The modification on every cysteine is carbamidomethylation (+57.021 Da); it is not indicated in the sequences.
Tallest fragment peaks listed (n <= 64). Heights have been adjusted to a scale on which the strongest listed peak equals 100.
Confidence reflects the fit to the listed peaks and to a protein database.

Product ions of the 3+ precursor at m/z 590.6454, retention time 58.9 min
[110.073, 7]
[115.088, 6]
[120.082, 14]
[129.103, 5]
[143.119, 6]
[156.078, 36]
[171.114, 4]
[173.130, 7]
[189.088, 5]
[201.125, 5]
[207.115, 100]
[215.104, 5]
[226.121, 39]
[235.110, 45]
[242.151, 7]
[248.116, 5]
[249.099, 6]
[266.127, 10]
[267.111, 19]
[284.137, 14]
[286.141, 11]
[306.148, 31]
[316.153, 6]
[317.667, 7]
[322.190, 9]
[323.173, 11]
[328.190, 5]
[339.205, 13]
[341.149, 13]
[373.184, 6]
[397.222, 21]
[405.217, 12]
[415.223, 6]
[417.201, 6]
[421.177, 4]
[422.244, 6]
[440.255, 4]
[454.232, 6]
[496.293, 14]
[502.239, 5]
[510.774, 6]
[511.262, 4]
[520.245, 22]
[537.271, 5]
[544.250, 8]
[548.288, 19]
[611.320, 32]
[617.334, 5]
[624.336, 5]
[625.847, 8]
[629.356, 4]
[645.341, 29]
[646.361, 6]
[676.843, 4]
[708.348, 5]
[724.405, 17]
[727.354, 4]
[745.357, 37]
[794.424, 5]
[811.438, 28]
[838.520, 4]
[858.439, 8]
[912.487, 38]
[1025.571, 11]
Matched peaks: 156.078 (y1), 284.137 (y2), 397.222 (y3), 496.293 (y4), 611.320 (y5), 724.405 (y6), 811.438 (y7), 912.487 (y8), 1025.571 (y9), 625.847 (y11^2), 235.110 (b2), 306.148 (b3), 405.217 (b4), 520.245 (b5), 745.357 (b7), 858.439 (b8), 266.127 (y2-H2O), 267.111 (y2-NH3), 617.334 (y11-NH3^2), 502.239 (b5-H2O), 727.354 (b7-H2O), 207.115 (a2), 143.119 (internal AV-CO), 171.114 (internal AV), 173.130 (internal SL-CO), 189.088 (internal TS), 201.125 (internal SL), 215.104 (internal VD), 226.121 (internal PQ), 242.151 (internal QI), 286.141 (internal AVD), 316.153 (internal SLD), 328.190 (internal LDV), 339.205 (internal PQI), 341.149 (internal DPQ), 415.223 (internal SLDV), 417.201 (internal TSLD), 440.255 (internal PQIT), 454.232 (internal DPQI), 110.073 (imm(H)), 120.082 (imm(F))
Rank 1: SFAVDPQITSLDVLQH (prob. 0.99)
PTMs: none
Formula: C79H124N20O26
Mass error: +8.4 ppm
Intensity explained: 80%
Order taken from the database: S1-F2, P6-Q7

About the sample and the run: The sample under study is from Homo sapiens. The technique used to fragment the peptides was HCD.